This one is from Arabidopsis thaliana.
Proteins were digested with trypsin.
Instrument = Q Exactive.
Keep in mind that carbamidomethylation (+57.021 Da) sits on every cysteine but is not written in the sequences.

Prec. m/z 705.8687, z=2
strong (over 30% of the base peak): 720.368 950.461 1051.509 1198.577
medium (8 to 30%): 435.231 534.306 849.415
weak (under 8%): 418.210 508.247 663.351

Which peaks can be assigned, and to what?
435.231 = y3 +PYR; 534.306 = y4 +V; 663.351 = y5 +E; 720.368 = y6 +G; 849.415 = y7 +E; 950.461 = y8 +T; 1051.509 = y9 +T; 1198.577 = y10 +F; 418.210 = y3-NH3

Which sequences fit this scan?
IVFTTEGEVPYR (high, 99%)

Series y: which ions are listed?
y3, y4, y5, y6, y7, y8, y9 and y10.

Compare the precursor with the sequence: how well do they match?
Theory gives m/z 705.8668; the error is then +2.7 ppm.

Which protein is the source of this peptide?
Ferredoxin--NADP reductase, leaf isozyme 1, chloroplastic (LFNR1, Q9FKW6), residues 106 to 117; the same sequence is also encoded elsewhere (other genes: 2).

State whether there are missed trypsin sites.
No site was missed.